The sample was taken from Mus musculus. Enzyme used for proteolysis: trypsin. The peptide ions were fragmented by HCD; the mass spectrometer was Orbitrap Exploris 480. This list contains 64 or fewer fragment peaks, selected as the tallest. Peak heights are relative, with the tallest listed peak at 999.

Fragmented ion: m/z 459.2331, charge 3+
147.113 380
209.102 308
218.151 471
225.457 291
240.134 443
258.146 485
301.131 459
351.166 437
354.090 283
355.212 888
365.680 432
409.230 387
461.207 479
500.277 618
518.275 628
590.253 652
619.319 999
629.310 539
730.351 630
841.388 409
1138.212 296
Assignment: KEELEQTYHAK - high
Modified residues: none | Chemical formula: C60H94N16O21 | Bonds covered: 8 of 10 | Source protein: Lamin-B1 (Lmnb1, P14733) | Residues: 262-272 | Observed mass: 1374.677 Da | Cleavage: one end was not made by the enzyme | Order taken from the database: K1-E2, E3-L4
Peak annotations: 619.319 y5, 355.212 y3, 730.351 y6-NH3, 518.275 y4, 500.277 b4, 629.310 b5, 258.146 b2, 218.151 y2, 301.131 internal YH, 240.134 b2-H2O, 365.680 y6-NH3²⁺, 841.388 b7-NH3, 147.113 y1, 209.102 internal HA